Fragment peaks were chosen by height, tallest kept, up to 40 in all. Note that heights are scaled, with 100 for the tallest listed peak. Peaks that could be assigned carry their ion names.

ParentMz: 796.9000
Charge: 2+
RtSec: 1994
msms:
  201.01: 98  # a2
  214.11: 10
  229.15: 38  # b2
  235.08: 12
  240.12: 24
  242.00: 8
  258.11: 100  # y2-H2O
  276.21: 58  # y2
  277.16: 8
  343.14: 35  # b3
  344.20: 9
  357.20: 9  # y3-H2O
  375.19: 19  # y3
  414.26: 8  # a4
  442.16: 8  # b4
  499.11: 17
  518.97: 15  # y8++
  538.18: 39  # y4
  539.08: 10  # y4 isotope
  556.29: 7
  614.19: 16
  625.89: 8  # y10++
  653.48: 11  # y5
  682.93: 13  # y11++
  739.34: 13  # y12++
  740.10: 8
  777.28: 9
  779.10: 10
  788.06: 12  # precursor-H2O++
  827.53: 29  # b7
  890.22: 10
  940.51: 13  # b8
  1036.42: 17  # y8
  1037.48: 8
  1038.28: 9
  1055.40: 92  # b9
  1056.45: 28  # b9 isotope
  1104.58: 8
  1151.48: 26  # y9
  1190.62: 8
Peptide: DLNVDNRLDYVEK (prob. 99%)
PTMs: none | Elemental formula: C68H109N19O25 | Error: +0.8 ppm | Protein match: Probable anti-sigma-M factor YhdL (yhdL, O07581) | Location: 307-319 | Neutral mass: 1591.785 Da | Stretches of unproven order: N6-R7, E12-K13

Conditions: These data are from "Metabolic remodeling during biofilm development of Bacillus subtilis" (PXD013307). Organism: Bacillus subtilis subsp. subtilis NCIB 3610 = ATCC 6051 = DSM 10. The protease here was trypsin. The fragments were produced by HCD. Fragment m/z values are accurate only to about 0.5.